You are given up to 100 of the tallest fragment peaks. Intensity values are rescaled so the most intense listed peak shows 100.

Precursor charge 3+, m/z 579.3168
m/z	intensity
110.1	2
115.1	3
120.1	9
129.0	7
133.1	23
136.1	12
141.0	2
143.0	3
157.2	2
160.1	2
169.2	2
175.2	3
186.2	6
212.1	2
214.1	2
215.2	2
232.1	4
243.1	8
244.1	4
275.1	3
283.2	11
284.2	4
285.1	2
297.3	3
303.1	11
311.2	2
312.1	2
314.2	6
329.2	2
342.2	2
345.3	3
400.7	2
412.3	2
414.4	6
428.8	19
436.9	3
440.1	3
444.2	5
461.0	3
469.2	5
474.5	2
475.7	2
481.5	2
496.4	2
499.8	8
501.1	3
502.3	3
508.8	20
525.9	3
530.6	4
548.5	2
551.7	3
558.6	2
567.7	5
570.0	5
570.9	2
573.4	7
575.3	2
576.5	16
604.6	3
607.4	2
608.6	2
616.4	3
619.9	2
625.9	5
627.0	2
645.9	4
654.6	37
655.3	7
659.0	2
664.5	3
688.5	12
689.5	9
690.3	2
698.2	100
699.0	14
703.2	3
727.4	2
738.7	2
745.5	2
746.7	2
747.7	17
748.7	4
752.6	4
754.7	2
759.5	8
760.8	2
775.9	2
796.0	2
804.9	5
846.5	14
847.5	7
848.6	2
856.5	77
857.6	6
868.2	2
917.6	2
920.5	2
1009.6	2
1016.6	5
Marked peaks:
- 175.2: y1
- 440.1: y4
- 525.9: y9²⁺
- 576.5: y10²⁺
- 625.9: y11²⁺
- 654.6: y12²⁺
- 698.2: y13²⁺
- 747.7: y14²⁺
- 129.0: b2
- 243.1: b3
- 342.2: b4
- 688.5: b14-H2O²⁺
- 120.1: immonium F
Possible peptides:
#1 GANVSGVTLHGFRPAPR - 0.99
Mods: none
Elemental formula: C76H122N26O21
Mass error: +0.5 ppm
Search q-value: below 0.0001
Protein: Uncharacterized protein (TGRH88_042670, A0A7J6K1T3)
Location: 568-584
Organism: Toxoplasma gondii

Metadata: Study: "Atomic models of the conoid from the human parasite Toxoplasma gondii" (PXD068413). Taxonomy: Toxoplasma gondii. Protease: trypsin. Instrument for these spectra: Orbitrap Eclipse. Fragment tolerance: 0.5 m/z.